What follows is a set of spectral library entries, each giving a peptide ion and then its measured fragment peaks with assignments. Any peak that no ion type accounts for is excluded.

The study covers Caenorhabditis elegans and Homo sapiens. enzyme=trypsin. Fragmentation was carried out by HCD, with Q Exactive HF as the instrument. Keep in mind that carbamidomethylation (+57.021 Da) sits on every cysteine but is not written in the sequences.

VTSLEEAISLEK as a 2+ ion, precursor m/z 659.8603
BEGIN PEAKS
102.056 (38) "immonium E",
129.103 (46) "y1-H2O+",
130.087 (25) "y1-NH3+",
147.113 (52) "y1+",
173.129 (100) "a2+",
183.113 (32) "b2-H2O+",
201.124 (71) "b2+",
258.144 (16) "y2-H2O+",
270.145 (39) "b3-H2O+",
276.155 (16) "y2+",
389.240 (13) "y3+",
476.272 (38) "y4+",
589.355 (11) "y5+",
789.440 (20) "y7+",
918.481 (38) "y8+",
1118.595 (31) "y10+"
END PEAKS
Estimated confidence: 0.99

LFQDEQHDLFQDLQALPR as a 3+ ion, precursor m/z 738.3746
BEGIN PEAKS
175.119 (21) "y1+",
183.149 (17) "internal LP-CO",
211.144 (32) "internal LP",
217.082 (13) "internal DE-CO",
227.066 (9) "internal DE-H2O",
233.165 (100) "a2+",
244.093 (19) "internal QD",
245.076 (38) "internal DE",
253.093 (13) "internal HD",
255.145 (27) "y2-NH3+",
261.160 (23) "b2+",
272.172 (60) "y2+",
276.134 (16) "internal FQ",
313.187 (8) "internal LQA",
357.177 (7) "internal QDL",
373.136 (10) "internal QDE",
385.256 (24) "y3+",
391.161 (13) "internal FQD",
456.293 (60) "y4+",
507.216 (6) "b8++",
510.196 (9) "internal DEQH",
567.328 (13) "y5-NH3+",
584.352 (61) "y5+",
697.436 (53) "y6+",
726.882 (11) "y12++",
812.463 (53) "y7+",
923.494 (12) "y8-NH3+",
940.524 (37) "y8+",
967.976 (10) "y16-H2O++",
968.466 (23) "y16-NH3++",
996.409 (8) "b8-NH3+",
1013.433 (26) "b8+",
1087.590 (33) "y9+",
1126.515 (15) "b9+",
1200.671 (22) "y10+",
1273.588 (8) "b10+",
1315.703 (25) "y11+"
END PEAKS
Estimated confidence: 0.99

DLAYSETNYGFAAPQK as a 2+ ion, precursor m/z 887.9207
BEGIN PEAKS
129.102 (8) "y1-H2O+",
130.087 (4) "y1-NH3+",
136.076 (34) "immonium Y",
147.113 (10) "y1+",
189.087 (2) "internal SE-CO",
198.124 (3) "internal PQ-CO",
199.071 (2) "internal SE-H2O",
201.123 (61) "a2+",
207.113 (11) "internal AY-CO",
216.098 (3) "internal TN",
217.082 (5) "internal SE",
223.108 (3) "internal YS-CO",
226.119 (30) "internal PQ",
229.118 (100) "b2+",
233.093 (3) "internal YS-H2O",
235.107 (6) "internal AY",
240.134 (2) "internal AAP",
251.102 (5) "internal YS",
257.162 (5) "y2-H2O+",
258.144 (7) "y2-NH3+",
275.172 (7) "y2+",
276.134 (3) "internal GFA",
300.155 (61) "b3+",
304.130 (2) "internal AYS-H2O",
322.141 (3) "internal AYS",
354.212 (7) "y3-H2O+",
355.199 (3) "y3-NH3+",
372.224 (99) "y3+",
425.249 (3) "y4-H2O+",
435.223 (2) "a4+",
443.262 (29) "y4+",
463.225 (5) "b4+",
514.301 (12) "y5+",
661.367 (4) "y6+",
718.390 (19) "y7+",
881.451 (11) "y8+",
995.498 (9) "y9+",
1096.542 (12) "y10+",
1225.598 (6) "y11+",
1295.590 (3) "y12-NH3+",
1312.622 (17) "y12+",
1475.686 (5) "y13+"
END PEAKS
Estimated confidence: 0.99

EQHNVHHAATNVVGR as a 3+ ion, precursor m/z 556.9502
BEGIN PEAKS
158.093 (16) "y1-NH3+",
175.119 (57) "y1+",
232.140 (13) "y2+",
240.098 (18) "b2-H2O+",
252.111 (19) "internal HN",
258.107 (16) "b2+",
331.209 (16) "y3+",
351.176 (24) "internal HNV",
377.157 (19) "b3-H2O+",
395.169 (14) "b3+",
430.277 (13) "y4+",
432.696 (35) "b7-H2O++",
441.702 (16) "b7++",
462.755 (52) "y9++",
468.211 (18) "b8-H2O++",
471.249 (19) "y13+++",
488.238 (20) "internal HNVH",
491.198 (28) "b4-H2O+",
531.287 (22) "y10++",
544.323 (27) "y5+",
550.944 (20) "parent-H2O+++",
590.270 (27) "b5-H2O+",
608.277 (14) "b5+",
637.845 (17) "y12++",
645.367 (50) "y6+",
706.369 (37) "y13++",
716.406 (95) "y7+",
727.327 (26) "b6-H2O+",
745.340 (16) "b6+",
787.443 (100) "y8+",
924.502 (35) "y9+",
1061.557 (13) "y10+"
END PEAKS
Estimated confidence: 0.99